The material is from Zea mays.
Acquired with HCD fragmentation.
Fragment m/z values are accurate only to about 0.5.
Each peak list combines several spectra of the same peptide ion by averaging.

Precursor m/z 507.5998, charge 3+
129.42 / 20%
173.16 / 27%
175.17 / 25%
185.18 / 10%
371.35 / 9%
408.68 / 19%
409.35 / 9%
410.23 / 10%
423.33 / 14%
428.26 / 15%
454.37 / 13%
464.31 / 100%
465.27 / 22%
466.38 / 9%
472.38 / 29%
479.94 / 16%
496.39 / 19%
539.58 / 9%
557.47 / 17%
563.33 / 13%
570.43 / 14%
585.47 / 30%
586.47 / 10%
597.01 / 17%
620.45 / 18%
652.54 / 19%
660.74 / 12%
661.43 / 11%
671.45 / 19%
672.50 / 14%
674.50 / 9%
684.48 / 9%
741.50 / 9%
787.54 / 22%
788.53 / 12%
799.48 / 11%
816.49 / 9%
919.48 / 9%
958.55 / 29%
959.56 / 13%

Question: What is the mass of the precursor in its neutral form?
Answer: 1519.778 Da; that is (m/z − 1.00728) times 3.

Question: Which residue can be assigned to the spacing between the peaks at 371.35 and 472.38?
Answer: Between the peaks lies a gap of 101.03, matching threonine (T), for which the residue mass is 101.05.

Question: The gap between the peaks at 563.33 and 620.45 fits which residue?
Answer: The residue matching the gap of 57.12 is glycine (G), residue mass 57.02.

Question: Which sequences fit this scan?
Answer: RTLTISDNGVGMTR
Probability correct: 0.99
Other candidates: none in contention

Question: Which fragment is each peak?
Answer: 464.31 y4 | 585.47 b5 | 472.38 b4 | 958.55 b9 | 175.17 y1 | 787.54 b7 | 465.27 y4 isotope | 620.45 y6 | 557.47 a5 | 479.94 b9^2+ | 454.37 b4-H2O | 959.56 b9 isotope | 563.33 y5 | 788.53 b7 isotope | 586.47 b5 isotope | 919.48 y9-NH3 | 371.35 b3